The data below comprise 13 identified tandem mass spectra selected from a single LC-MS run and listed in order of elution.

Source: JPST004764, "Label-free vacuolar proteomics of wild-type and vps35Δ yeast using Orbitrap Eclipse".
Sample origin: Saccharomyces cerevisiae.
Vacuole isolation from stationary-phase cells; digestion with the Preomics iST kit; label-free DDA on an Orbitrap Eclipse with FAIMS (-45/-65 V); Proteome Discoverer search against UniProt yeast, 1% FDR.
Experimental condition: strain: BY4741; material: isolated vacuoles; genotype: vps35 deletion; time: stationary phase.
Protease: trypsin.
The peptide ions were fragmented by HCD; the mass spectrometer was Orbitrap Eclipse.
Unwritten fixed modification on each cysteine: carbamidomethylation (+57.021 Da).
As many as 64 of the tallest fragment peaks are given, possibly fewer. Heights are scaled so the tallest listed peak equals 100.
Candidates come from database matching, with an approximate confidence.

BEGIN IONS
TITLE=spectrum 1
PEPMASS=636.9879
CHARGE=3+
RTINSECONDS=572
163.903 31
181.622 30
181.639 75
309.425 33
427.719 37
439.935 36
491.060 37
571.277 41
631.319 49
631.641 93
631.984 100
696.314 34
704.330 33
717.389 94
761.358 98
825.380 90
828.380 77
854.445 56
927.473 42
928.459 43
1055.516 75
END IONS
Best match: VREGEEQVQHSQNQLK (0.90)
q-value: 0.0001
Stretches of unproven order: V1-E5, E6-Q7, V8-Q9, S11-Q12, L15-K16
Ions assigned: 571.277 = b5, 631.319 = p-NH3^3, 704.330 = b12^2, 717.389 = y6, 761.358 = b13^2, 825.380 = b14^2, 828.380 = b7, 854.445 = y7, 1055.516 = b9

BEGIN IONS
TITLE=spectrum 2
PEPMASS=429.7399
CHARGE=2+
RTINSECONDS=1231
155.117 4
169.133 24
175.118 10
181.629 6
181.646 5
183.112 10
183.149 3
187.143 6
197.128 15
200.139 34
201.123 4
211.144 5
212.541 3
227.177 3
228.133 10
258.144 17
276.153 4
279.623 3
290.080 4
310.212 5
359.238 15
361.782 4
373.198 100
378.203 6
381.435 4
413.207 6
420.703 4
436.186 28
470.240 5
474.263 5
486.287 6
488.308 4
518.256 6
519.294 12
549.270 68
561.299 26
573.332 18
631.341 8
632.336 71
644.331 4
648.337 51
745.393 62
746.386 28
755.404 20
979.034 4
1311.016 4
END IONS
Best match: IPVICEK (0.99)
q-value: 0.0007
Stretches of unproven order: E6-K7
Ions assigned: 169.133 = internal PV-CO, 183.149 = a2, 197.128 = internal PV, 211.144 = b2, 258.144 = y2-H2O, 276.153 = y2, 290.080 = internal CE, 310.212 = b3, 373.198 = y6^2, 436.186 = y3, 470.240 = internal PVIC, 549.270 = y4, 648.337 = y5, 745.393 = y6
Apparently also in the isolation window: NLASDALR [z=2] - 175.118 = y1, 228.133 = b2, 359.238 = y3, 474.263 = y4, 561.299 = y5, 632.336 = y6

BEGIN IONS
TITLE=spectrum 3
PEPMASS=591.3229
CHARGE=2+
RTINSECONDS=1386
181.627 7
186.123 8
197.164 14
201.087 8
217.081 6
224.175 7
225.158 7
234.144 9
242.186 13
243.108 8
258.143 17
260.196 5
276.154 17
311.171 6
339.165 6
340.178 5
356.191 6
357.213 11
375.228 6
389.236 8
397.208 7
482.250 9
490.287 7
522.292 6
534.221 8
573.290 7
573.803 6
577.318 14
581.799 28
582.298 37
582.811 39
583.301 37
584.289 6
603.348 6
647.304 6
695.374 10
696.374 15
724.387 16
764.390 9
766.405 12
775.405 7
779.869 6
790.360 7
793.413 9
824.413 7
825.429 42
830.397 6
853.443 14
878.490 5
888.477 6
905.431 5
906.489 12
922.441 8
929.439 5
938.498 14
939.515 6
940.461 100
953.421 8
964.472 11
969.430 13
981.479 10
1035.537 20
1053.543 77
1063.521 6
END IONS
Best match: KLDTFSTLEK (0.99)
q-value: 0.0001
Stretches of unproven order: none
Ions assigned: 217.081 = internal DT, 224.175 = b2-H2O, 225.158 = b2-NH3, 242.186 = b2, 258.143 = y2-H2O, 276.154 = y2, 357.213 = b3, 389.236 = y3, 397.208 = b7^2, 490.287 = y4, 577.318 = y5, 582.811 = p-NH3^2, 724.387 = y6, 775.405 = b7-H2O, 793.413 = b7, 825.429 = y7, 888.477 = b8-H2O, 906.489 = b8, 922.441 = y8-H2O, 940.461 = y8, 1035.537 = b9, 1053.543 = y9

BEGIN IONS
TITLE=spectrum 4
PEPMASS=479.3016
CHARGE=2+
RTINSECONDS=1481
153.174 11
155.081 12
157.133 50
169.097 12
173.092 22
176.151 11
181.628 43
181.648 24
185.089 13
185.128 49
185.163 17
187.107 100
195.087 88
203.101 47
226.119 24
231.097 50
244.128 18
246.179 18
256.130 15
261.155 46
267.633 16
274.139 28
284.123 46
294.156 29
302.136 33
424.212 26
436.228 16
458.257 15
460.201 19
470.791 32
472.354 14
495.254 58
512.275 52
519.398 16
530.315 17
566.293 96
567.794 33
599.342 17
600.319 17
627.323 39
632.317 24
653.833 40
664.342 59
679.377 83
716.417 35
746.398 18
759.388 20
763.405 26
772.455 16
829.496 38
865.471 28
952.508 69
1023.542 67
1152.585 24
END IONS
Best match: KLDELLVK (0.90)
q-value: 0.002
Stretches of unproven order: D3-E4, V7-K8
Ions assigned: 246.179 = y2, 470.791 = p-NH3^2, 472.354 = y4, 599.342 = b5, 716.417 = y6, 829.496 = y7

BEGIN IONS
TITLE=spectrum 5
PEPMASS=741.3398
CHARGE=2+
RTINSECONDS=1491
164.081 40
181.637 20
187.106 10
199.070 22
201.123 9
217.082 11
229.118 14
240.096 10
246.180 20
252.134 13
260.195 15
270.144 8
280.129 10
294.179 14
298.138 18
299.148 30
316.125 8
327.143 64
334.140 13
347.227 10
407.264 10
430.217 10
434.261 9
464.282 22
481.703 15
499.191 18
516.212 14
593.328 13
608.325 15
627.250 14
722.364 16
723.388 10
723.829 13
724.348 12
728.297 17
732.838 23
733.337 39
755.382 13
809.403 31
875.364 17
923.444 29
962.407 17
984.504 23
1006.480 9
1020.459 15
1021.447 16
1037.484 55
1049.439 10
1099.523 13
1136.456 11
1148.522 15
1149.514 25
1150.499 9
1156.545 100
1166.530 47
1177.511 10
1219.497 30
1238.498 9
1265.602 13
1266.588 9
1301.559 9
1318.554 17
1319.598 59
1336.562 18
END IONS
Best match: ESVENNSEEGFIK (0.99)
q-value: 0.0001
Stretches of unproven order: E1-S2, I12-K13
Ions assigned: 199.070 = b2-H2O, 217.082 = b2, 260.195 = y2, 298.138 = b3-H2O, 316.125 = internal NNS, 334.140 = internal EGF, 407.264 = y3, 464.282 = y4, 593.328 = y5, 722.364 = y6, 809.403 = y7, 923.444 = y8, 1020.459 = y9-NH3, 1037.484 = y9, 1148.522 = y10-H2O, 1149.514 = y10-NH3, 1166.530 = y10, 1265.602 = y11

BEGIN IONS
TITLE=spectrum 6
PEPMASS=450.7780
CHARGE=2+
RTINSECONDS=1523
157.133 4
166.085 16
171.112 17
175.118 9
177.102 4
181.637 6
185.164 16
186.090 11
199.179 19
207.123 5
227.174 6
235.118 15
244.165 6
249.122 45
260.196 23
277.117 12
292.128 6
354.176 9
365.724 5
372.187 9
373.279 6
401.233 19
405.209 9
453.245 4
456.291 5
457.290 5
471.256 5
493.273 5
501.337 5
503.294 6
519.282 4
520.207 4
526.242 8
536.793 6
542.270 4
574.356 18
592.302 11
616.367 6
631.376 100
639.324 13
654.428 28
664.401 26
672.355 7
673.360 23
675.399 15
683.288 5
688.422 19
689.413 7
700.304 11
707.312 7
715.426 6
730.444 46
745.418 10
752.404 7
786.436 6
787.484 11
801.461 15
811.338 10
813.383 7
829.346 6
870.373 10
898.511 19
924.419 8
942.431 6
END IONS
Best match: GLVGGASVIK (0.90)
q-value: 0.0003
Stretches of unproven order: G1-L2, G5-V8, I9-K10
Ions assigned: 171.112 = b2, 260.196 = y2, 365.724 = y8^2, 574.356 = y6, 631.376 = y7, 730.444 = y8

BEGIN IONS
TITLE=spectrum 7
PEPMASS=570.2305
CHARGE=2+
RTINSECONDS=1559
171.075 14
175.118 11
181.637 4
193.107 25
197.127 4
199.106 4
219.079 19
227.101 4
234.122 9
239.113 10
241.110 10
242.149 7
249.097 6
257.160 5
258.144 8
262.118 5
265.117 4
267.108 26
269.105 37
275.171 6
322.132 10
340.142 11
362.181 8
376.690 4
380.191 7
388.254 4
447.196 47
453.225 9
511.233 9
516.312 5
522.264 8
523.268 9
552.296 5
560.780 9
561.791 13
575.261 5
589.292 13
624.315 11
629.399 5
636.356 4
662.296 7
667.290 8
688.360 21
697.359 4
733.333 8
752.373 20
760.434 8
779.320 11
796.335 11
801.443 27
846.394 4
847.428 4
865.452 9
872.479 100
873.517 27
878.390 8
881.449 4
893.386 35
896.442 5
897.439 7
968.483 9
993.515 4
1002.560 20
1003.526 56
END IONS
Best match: DMPEEDFEK (0.90)
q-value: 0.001
Stretches of unproven order: D1-M2, E5-K9
Ions assigned: 219.079 = a2, 258.144 = y2-H2O, 447.196 = y7^2, 667.290 = y5, 779.320 = y6-NH3, 796.335 = y6, 893.386 = y7
Apparently also in the isolation window: HELMIQLQK [z=2] - 267.108 = b2, 275.171 = y2, 380.191 = b3, 388.254 = y3, 511.233 = b4, 516.312 = y4, 624.315 = b5, 629.399 = y5, 752.373 = b6, 760.434 = y6, 873.517 = y7, 993.515 = b8, 1002.560 = y8

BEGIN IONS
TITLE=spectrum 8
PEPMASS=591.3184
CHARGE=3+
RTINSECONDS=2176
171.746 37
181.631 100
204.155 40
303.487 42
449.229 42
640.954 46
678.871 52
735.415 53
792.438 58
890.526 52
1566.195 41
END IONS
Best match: TSNIISHETVTSLELK (0.90)
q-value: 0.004
Stretches of unproven order: T1-S2, I5-E8, T9-K16
Ions assigned: 678.871 = y12^2, 735.415 = y13^2, 792.438 = y14^2, 890.526 = y8

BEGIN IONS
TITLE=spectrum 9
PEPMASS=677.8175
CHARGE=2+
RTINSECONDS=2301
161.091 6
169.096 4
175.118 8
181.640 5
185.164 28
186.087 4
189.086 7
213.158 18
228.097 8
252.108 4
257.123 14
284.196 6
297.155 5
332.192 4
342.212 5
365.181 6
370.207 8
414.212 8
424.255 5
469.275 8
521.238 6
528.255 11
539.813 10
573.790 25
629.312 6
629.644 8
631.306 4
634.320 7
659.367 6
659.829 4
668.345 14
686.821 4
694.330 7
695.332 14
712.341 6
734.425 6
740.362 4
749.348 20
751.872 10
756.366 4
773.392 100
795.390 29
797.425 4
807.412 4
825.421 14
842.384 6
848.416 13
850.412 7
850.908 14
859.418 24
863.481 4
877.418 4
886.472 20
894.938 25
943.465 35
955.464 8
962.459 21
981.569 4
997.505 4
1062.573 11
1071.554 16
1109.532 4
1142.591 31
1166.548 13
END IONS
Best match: TSGFNVDLNMEK (0.90)
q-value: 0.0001
Stretches of unproven order: T1-S2, N9-K12
Ions assigned: 161.091 = a2, 189.086 = b2, 228.097 = b3-H2O, 521.238 = y4, 634.320 = y5, 749.348 = y6, 848.416 = y7, 962.459 = y8, 1109.532 = y9, 1166.548 = y10
Apparently also in the isolation window: LYHNPSLPAQSIQDTRDDELLER [z=4] - 175.118 = y1, 414.212 = b3, 528.255 = b4, 659.367 = y5, 712.341 = b6, 825.421 = b7

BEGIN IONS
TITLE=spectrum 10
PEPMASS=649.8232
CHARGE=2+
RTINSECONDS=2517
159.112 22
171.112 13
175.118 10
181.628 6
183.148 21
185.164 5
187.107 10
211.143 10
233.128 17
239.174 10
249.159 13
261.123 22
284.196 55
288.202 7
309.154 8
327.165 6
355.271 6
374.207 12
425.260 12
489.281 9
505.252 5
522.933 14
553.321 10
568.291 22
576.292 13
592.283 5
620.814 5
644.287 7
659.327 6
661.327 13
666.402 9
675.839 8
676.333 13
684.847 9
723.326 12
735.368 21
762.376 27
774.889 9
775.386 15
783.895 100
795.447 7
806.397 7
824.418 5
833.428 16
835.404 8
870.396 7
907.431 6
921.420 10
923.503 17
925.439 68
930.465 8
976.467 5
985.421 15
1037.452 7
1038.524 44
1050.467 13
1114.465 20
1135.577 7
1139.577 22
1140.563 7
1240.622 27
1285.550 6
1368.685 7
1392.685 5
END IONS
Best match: YPIYTGDGWVK (0.99)
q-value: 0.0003
Stretches of unproven order: G6-D7, G8-K11
Ions assigned: 233.128 = a2, 261.123 = b2, 374.207 = b3, 489.281 = y4, 568.291 = y10^2, 661.327 = y6, 762.376 = y7, 907.431 = y8-H2O, 925.439 = y8, 1038.524 = y9, 1135.577 = y10

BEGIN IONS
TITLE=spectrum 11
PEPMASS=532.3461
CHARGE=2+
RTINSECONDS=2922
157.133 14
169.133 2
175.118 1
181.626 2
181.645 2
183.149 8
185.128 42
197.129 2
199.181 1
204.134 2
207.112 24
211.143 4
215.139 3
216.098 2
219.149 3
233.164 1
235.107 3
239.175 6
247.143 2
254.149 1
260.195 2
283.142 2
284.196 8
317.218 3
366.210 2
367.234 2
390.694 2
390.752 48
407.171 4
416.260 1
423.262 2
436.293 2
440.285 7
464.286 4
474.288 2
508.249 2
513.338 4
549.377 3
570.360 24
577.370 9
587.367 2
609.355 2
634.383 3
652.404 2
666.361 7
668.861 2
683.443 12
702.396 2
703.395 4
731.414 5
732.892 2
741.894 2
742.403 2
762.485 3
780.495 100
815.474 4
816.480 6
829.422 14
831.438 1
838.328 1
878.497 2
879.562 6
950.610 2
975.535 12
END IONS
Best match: LAVPLGPVLGK (0.99)
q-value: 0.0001
Stretches of unproven order: L1-A2, P7-V8, G10-K11
Ions assigned: 157.133 = a2, 169.133 = internal VP-CO, 183.149 = internal PL-CO, 185.128 = b2, 197.129 = internal VP, 204.134 = y2, 211.143 = internal PL, 254.149 = internal GPV, 284.196 = b3, 317.218 = y3, 367.234 = internal VPLG, 390.752 = y8^2, 440.285 = y9^2, 464.286 = internal PLGPV, 513.338 = y5, 570.360 = y6, 577.370 = internal PLGPVL, 683.443 = y7, 780.495 = y8, 879.562 = y9

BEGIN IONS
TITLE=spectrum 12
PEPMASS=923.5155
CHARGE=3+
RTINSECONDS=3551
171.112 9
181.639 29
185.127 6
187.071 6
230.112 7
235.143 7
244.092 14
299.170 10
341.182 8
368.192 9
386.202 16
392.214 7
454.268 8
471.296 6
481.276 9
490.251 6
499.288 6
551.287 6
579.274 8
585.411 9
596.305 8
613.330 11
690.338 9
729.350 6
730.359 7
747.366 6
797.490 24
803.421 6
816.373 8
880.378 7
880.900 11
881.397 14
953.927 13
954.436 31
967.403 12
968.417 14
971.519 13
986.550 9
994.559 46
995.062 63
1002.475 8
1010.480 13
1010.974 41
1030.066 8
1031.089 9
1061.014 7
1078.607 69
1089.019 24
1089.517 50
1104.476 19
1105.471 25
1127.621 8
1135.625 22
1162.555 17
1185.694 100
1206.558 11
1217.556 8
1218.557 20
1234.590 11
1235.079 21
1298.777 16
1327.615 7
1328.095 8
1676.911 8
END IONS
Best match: LANSLNPAPLTNTYIPYKPDAILIR (0.99)
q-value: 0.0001
Stretches of unproven order: L1-A2, P9-T11, N12-Y14, P16-K18, P19-D20, A21-R25
Ions assigned: 185.127 = b2, 299.170 = b3, 341.182 = internal KPD, 368.192 = b4-H2O, 386.202 = b4, 481.276 = b5-H2O, 499.288 = b5, 585.411 = y5, 596.305 = b6-NH3, 613.330 = b6, 797.490 = y7, 994.559 = y17^2, 995.062 = y17^2+i, 1030.066 = y18^2, 1078.607 = y19^2, 1135.625 = y20^2, 1185.694 = y10, 1298.777 = y11, 1676.911 = y14

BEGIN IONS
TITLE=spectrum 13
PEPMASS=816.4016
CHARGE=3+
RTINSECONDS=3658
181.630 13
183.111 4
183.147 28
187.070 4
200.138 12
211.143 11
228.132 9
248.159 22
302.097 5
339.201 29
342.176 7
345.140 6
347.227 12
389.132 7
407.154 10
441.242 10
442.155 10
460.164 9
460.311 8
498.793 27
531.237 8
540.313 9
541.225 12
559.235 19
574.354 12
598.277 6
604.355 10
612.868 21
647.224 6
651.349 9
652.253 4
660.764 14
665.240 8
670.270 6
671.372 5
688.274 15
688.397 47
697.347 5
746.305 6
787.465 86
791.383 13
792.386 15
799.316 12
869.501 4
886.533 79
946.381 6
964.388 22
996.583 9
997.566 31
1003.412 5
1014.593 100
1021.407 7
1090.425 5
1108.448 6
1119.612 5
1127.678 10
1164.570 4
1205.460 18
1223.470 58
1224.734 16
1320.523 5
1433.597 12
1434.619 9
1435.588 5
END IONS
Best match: ASGEDVEEFGSDPIQVVNNLVTK (0.99)
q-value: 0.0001
Stretches of unproven order: A1-E4, E8-F9, T22-K23
Ions assigned: 183.147 = internal PI-CO, 187.070 = internal GE, 200.138 = internal QV-CO, 211.143 = internal PI, 228.132 = internal QV, 248.159 = y2, 302.097 = internal GED, 339.201 = internal PIQ, 342.176 = internal NNL, 345.140 = b4, 347.227 = y3, 389.132 = internal SGED, 407.154 = internal FGSD, 441.242 = internal QVVN, 442.155 = b5-H2O, 460.164 = b5, 460.311 = y4, 498.793 = y9-H2O^2, 531.237 = a6, 541.225 = b6-H2O, 559.235 = b6, 574.354 = y5, 604.355 = y11-NH3^2, 612.868 = y11^2, 670.270 = b7-H2O, 671.372 = y6-NH3, 688.274 = b7, 688.397 = y6, 787.465 = y7, 799.316 = b8-H2O, 869.501 = y8-NH3, 886.533 = y8, 946.381 = b9-H2O, 964.388 = b9, 996.583 = y9-H2O, 997.566 = y9-NH3, 1003.412 = b10-H2O, 1014.593 = y9, 1021.407 = b10, 1090.425 = b11-H2O, 1108.448 = b11, 1127.678 = y10, 1205.460 = b12-H2O, 1223.470 = b12, 1224.734 = y11, 1320.523 = b13, 1433.597 = b14